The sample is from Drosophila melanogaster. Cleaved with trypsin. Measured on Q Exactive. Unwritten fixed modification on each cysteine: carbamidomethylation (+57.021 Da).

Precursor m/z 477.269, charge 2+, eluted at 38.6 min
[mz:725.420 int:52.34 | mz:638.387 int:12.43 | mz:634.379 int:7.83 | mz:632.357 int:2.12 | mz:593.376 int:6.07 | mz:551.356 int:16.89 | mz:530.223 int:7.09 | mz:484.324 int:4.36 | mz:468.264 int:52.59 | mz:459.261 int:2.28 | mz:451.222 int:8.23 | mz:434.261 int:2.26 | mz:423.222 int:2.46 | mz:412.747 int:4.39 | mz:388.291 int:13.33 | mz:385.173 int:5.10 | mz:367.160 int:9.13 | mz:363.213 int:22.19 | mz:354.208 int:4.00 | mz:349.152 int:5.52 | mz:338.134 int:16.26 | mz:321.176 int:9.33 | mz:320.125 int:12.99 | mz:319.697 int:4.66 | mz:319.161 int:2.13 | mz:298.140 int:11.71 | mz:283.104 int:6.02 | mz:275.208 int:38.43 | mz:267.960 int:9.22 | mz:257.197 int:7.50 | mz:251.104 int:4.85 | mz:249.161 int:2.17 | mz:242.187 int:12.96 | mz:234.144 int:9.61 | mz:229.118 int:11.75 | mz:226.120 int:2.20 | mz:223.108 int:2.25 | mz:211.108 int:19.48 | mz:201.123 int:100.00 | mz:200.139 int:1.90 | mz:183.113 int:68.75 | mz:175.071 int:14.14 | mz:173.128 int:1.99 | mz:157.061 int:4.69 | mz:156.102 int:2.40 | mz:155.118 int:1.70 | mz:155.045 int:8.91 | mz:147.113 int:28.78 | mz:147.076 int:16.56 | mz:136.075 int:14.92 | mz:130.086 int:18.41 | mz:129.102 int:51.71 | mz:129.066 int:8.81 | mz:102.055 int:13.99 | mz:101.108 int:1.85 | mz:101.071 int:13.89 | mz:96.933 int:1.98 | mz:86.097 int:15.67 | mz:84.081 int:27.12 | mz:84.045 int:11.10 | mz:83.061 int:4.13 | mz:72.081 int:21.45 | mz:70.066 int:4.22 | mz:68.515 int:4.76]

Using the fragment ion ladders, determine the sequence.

Precursor m/z 477.269, charge 2+, neutral mass 952.523 Da.

y series, read from the C-terminus, beginning at water plus a proton (19.018):
y1 147.113: +128.095 = K
y2 275.208: +128.095 = K
y3 388.291: +113.083 = L/I
y4 551.356: +163.065 = Y
y5 638.387: +87.031 = S
y6 725.420: +87.033 = S
MH+ - last y ion: 228.11 = a gap that fits D + L/I, or E + V, or M + P (order open)

From these steps alone: [228.11]SSYLKK. L stands for leucine or isoleucine, which have the same mass.

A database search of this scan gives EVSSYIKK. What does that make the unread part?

228.11 = EV (calculated 228.111)
The whole peptide comes to 952.523 Da, against 952.523 measured.

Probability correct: 99%
Marked peaks: 72.08 is Imm-V, 84.05 is Imm-E-H2O, 84.08 is Imm-K-NH3, 86.10 is Imm-L/I, 101.11 is Imm-K, 102.06 is a1, 129.10 is y1-H2O, 130.09 is y1-NH3, 136.08 is Imm-Y, 147.08 is internal SS-CO, 147.11 is y1, 157.06 is internal SS-H2O, 175.07 is internal SS, 201.12 is a2, 211.11 is b2-H2O, 223.11 is internal SY-CO, 229.12 is b2, 242.19 is internal IK, 251.10 is internal SY, 257.20 is y2-H2O, 275.21 is y2, 298.14 is b3-H2O, 319.70 is y5 2+, 320.13 is internal SSY-H2O, 338.13 is internal SSY, 354.21 is y6-H2O 2+, 363.21 is y6 2+, 385.17 is b4-H2O, 388.29 is y3, 412.75 is y7 2+, 468.26 is precursor-H2O 2+, 551.36 is y4, 638.39 is y5, 725.42 is y6